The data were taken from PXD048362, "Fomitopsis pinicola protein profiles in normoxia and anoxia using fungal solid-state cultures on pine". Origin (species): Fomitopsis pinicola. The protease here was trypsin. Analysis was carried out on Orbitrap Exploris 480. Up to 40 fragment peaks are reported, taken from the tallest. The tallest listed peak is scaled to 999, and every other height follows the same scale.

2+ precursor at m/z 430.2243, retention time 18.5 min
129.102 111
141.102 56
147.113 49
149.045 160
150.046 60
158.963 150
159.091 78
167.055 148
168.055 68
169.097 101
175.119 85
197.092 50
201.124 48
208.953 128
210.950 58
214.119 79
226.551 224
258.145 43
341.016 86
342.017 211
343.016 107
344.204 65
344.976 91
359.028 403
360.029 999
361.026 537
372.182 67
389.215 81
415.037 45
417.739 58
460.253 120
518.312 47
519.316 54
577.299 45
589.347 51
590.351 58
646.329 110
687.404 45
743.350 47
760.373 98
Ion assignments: 460.253 is y4, 129.102 is y1-H2O, 646.329 is y5, 760.373 is y6, 389.215 is y3, 214.119 is b2, 159.091 is imm. W, 197.092 is b2-NH3, 147.113 is y1, 743.350 is y6-NH3, 258.145 is y2-NH3
Proposed sequence: VNWANQK
Confidence in the match: 0.99
Other candidates: n/a
Theoretical neutral mass: 858.4348 Da
Precursor mass error: -0.9 ppm
Bond coverage: 5 of 6
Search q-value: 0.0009
Residues the ladder does not order: N5-Q6